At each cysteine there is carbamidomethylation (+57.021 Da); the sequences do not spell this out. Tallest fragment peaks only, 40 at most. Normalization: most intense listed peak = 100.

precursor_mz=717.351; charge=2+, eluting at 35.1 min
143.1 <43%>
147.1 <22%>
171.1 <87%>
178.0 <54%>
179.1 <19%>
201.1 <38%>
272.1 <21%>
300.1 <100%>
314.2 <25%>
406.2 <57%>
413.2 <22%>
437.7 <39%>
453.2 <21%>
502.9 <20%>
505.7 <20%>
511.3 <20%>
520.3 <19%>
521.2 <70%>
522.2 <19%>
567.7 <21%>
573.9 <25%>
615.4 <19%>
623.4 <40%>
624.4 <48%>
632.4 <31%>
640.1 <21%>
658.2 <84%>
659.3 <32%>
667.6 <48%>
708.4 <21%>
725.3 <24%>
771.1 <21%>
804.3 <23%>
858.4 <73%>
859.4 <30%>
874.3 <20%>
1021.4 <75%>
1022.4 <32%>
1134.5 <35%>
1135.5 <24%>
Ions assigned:
y1 +K 147.1
y4 +SGD 406.2
y5 +N(deam) 521.2
y6 +H 658.2
y8 +SI 858.4
y9 +Y 1021.4
y9^2 511.3
y10 +L 1134.5
y10^2 567.7
y11^2 +E 632.4
b2 +VA 171.1
b3 +E 300.1
b4 +L 413.2
a2 143.1
a3 272.1
parent-H2O^2 708.4
y5 13C 522.2
y6 13C 659.3
y8 13C 859.4
y9 13C 1022.4
y10 13C 1135.5
Proposed sequence: VAELYSIHN(deam)SGDK [98%]
Mods: deamidation on N9 | Molecular formula: C62H96N16O23 | Share of listed intensity explained: 63% | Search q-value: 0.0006 | From protein: Cytospin-A (SPECC1L, Q69YQ0) | Position in protein: 590-602 | Residues whose order the peaks leave open: V1-A2, S6-I7, S10-D12

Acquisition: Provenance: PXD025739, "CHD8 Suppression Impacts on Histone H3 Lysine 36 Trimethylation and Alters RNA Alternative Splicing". Organism: Homo sapiens. Sample details: strain: iPSC-derived neural progenitor line GM8330-8; material: nuclear fraction; treatment: CHD8 immunoprecipitation (antibody NB100-60417, N-terminal); extract: co-immunoprecipitate, in-gel trypsin digest. Cleaved with trypsin. Which instrument and fragmentation? Orbitrap Fusion and HCD. Fragment tolerance: 0.5 m/z.